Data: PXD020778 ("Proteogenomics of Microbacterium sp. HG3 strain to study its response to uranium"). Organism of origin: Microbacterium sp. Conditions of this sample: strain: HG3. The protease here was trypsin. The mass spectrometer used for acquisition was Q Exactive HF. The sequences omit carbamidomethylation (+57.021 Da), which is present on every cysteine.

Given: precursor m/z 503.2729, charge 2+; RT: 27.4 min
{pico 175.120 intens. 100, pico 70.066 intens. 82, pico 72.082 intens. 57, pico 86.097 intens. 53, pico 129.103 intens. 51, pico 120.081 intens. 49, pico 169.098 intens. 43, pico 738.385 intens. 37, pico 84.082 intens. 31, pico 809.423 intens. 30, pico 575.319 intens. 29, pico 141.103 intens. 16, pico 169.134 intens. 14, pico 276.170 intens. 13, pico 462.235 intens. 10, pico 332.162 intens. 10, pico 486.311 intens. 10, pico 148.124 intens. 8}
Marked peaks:
y1 +R 175.120
y2 +T 276.170
y4 +GE 462.235
y5 +I 575.319
y6 +Y 738.385
y7 +A 809.423
a2 169.134
PA-28 internal 141.103
PA internal 169.098
PAY internal 332.162
Imm-P 70.066
Imm-V 72.082
Imm-L/I 86.097
Top candidate: VPAYIGETR, 0.99
Chemical formula: C45H72N12O14
Calculated monoisotopic mass: 1004.5291 Da
Mass error: +2.1 ppm
Share of listed intensity explained: 77%
Backbone bonds with an ion: 6 of 8
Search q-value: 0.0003
Measured neutral mass: 1004.531 Da